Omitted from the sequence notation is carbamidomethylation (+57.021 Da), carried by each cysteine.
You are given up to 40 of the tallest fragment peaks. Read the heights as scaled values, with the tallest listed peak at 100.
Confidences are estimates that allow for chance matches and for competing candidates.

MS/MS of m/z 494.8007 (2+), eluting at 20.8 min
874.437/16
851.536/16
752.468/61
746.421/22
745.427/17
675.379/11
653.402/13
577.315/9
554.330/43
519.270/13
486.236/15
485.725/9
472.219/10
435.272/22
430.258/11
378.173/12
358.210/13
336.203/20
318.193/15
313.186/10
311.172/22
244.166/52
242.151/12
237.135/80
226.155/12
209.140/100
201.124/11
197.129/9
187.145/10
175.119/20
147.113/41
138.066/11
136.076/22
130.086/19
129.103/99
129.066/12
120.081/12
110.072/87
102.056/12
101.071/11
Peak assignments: y1 = 147.113; y2 = 244.166; y3 = 358.210; y5 = 554.330; y6 = 653.402; y7 = 752.468; y8 = 851.536; b2 = 237.135; b3 = 336.203; b4 = 435.272; y1-H2O = 129.103; y1-NH3 = 130.086; y2-H2O = 226.155; b3-H2O = 318.193; a2 = 209.140; int. VP = 197.129; int. PVN = 311.172; imm(H) = 110.072
Proposed peptide: HVVVPVNPK
P(correct): 0.99
Molecular formula: C46H77N13O11
Theoretical neutral mass: 987.5866 Da
Matched intensity: 71%
Bonds covered: 7 of 8
Source protein: ATP-dependent RNA helicase DDX1 (DDX1, Q92499)
Protein positions: 443-451
Neutral mass: 987.587 Da

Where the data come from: Organism: Homo sapiens. Frag. method: HCD.